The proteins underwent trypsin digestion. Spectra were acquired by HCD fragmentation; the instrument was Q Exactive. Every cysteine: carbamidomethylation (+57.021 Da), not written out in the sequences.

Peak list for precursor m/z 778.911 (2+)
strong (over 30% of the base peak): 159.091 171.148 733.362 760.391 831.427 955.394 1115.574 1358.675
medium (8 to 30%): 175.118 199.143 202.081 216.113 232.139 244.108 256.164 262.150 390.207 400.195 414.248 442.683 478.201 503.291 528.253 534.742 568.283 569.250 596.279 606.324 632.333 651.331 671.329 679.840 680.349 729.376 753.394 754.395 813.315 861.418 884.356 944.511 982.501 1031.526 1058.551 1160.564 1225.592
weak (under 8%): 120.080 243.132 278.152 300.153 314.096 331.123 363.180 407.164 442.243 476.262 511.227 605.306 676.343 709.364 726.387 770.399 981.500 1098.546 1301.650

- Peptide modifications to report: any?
  Nope.

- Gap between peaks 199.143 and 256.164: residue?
  The interval measures 57.021 and matches glycine (G), residue mass 57.021.

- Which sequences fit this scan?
  VVGWGNLAQELQSR
Confidence in the match: secure, 99%

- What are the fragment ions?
  175.118 (y1), 262.150 (y2), 390.207 (y3), 503.291 (y4), 632.333 (y5), 760.391 (y6), 831.427 (y7), 944.511 (y8), 1058.551 (y9), 1115.574 (y10), 1301.650 (y11), 651.331 (y11²⁺), 1358.675 (y12), 679.840 (y12²⁺), 729.376 (y13²⁺), 199.143 (b2), 256.164 (b3), 442.243 (b4), 726.387 (b7), 1098.546 (y10-NH3), 671.329 (y12-NH3²⁺), 596.279 (b6-NH3), 709.364 (b7-NH3), 171.148 (a2), 414.248 (a4), 770.399 (precursor-NH3²⁺), 216.113 (internal GW-CO), 243.132 (internal EL), 244.108 (internal GW), 400.195 (internal VGWG), 159.091 (W immonium)
Probable co-eluting peptide: SNEDQDIFSQLMK, charge 2, m/z 777.86; its peaks: 202.081 (b2), 278.152 (y2), 331.123 (b3), 606.324 (y5), 753.394 (y6), 981.500 (y8)